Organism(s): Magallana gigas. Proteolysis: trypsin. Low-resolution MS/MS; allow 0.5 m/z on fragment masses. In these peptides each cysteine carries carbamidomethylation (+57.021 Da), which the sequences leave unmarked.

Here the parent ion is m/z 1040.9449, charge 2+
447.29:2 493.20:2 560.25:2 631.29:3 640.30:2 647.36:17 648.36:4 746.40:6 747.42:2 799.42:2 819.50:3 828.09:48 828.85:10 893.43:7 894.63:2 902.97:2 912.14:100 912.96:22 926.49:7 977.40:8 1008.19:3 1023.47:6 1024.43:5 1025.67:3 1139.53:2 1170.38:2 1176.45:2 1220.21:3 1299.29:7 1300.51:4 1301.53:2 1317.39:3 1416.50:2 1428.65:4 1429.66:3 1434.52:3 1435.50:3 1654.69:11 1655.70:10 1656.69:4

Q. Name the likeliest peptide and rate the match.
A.
- EEPAPEECDMFVSINGEK (confidence 0.99)

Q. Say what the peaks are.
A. y4+ = 447.29, y5+ = 560.25, y6+ = 647.36, y7+ = 746.40, y8+ = 893.43, y10+ = 1139.53, y12+ = 1428.65, y14+ = 1654.69, y14++ = 828.09, y16++ = 912.14, b12+ = 1434.52, y16-H2O++ = 902.97, b10-H2O+ = 1170.38, b11-H2O+ = 1317.39, b12-H2O+ = 1416.50, y6+ 13C = 648.36, y7+ 13C = 747.42, y8+ 13C = 894.63, y12+ 13C = 1429.66, b12+ 13C = 1435.50, y14+ 13C = 1655.70

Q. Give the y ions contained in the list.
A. y4, y5, y6, y7, y8, y10, y12, y14 and y16.

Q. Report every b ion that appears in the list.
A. b12.

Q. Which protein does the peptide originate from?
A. UDP-glucose:glycoprotein glucosyltransferase 1 (A0A8W8IXA6), residues 130 to 147; number of other genes with the same peptide: 1.